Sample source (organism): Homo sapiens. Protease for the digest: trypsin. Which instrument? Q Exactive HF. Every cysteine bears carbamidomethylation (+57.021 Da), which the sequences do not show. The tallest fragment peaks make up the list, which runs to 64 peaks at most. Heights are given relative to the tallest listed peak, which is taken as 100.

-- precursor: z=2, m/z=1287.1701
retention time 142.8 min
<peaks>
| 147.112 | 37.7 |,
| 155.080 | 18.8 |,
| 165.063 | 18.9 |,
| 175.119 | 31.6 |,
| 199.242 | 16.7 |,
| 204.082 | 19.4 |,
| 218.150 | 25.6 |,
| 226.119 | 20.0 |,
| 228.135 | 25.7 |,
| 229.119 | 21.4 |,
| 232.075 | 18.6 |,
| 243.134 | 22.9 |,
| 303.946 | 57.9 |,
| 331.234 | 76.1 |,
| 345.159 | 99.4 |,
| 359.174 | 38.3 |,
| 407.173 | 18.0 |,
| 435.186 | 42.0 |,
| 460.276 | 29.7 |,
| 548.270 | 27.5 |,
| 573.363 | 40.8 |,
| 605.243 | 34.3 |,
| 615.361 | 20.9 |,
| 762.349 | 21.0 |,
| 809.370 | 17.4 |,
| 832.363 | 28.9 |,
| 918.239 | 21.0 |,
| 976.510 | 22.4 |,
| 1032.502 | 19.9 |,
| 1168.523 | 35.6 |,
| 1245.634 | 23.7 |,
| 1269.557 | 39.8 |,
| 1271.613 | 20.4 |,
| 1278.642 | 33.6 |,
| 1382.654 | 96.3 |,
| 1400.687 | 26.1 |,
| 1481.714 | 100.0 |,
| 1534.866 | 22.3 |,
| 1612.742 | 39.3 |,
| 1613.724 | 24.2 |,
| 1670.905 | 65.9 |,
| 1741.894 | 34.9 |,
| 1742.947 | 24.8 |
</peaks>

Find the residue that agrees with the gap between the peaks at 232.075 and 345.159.
Gap: 113.084 | Match: leucine or isoleucine (L/I) | Residue mass: 113.084

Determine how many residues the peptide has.
Residue count: 22.

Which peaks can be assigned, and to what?
147.112 y1, 204.082 a2, 218.150 y2, 228.135 internal QV, 232.075 b2, 243.134 internal LE, 331.234 y3, 345.159 b3, 359.174 internal VMQ, 407.173 internal MQF, 460.276 y4, 573.363 y5, 605.243 b5, 832.363 b7, 1168.523 b10, 1269.557 b11, 1278.642 precursor-NH3^2, 1382.654 b12, 1481.714 b13, 1612.742 b14, 1670.905 y14

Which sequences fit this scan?
CALMEQVAHQTIVMQFILELAK (firm)

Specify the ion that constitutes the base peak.
The ion b13 gives the peak at m/z 1481.714; it corresponds to the first 13 residues (CALMEQVAHQTIV), charge 1+.

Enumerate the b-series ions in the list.
b2, b3, b5, b7, b10, b11, b12, b13 and b14.

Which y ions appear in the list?
y1, y2, y3, y4, y5 and y14.

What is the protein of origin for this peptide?
Hsp90 co-chaperone Cdc37 (CDC37, Q16543), residues 203 to 224.